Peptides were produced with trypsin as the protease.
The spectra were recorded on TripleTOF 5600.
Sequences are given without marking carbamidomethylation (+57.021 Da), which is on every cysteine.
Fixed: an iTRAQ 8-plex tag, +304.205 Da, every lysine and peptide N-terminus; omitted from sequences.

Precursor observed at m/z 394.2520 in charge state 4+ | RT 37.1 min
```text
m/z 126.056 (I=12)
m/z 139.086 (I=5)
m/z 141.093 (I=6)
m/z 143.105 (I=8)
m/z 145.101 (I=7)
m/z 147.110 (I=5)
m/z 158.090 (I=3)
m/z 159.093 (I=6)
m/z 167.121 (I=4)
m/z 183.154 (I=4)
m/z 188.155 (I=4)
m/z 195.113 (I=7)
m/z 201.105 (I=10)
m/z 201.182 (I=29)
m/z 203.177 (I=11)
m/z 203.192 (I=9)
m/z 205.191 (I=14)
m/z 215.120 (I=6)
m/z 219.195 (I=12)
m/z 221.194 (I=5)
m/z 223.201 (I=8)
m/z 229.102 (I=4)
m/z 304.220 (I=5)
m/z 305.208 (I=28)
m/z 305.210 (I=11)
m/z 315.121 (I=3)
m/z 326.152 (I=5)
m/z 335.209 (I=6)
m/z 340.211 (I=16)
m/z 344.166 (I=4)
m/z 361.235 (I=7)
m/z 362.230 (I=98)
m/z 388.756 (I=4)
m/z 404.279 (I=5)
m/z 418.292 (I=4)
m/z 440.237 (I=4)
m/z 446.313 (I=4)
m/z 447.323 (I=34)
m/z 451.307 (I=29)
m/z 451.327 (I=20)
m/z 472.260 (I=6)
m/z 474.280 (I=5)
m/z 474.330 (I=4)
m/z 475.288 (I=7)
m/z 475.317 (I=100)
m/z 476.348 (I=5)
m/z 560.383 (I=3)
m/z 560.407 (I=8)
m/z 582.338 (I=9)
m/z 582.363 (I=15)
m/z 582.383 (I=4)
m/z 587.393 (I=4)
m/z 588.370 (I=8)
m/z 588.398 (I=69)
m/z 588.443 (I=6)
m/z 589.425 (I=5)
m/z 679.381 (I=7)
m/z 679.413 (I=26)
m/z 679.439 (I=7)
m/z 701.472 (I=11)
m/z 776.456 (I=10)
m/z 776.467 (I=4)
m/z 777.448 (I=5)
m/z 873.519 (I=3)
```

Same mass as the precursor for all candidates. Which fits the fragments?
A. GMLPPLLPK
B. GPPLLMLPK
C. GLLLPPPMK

It's C: GLLLPPPMK. Looking at matched b and y ions, we get 1 for A, 1 for B and 8 for C.

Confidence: 0.99
Ions assigned: {"internal-PP": 195.113, "internal-PM-CO": 201.105, "internal-PM": 229.102, "internal-PPM": 326.152, "y3 2+": 340.211, "b1": 362.230, "a2": 447.323, "b2": 475.317, "a3": 560.407, "y2": 582.363, "b3": 588.398, "y3": 679.413, "y4": 776.467, "y5": 873.519}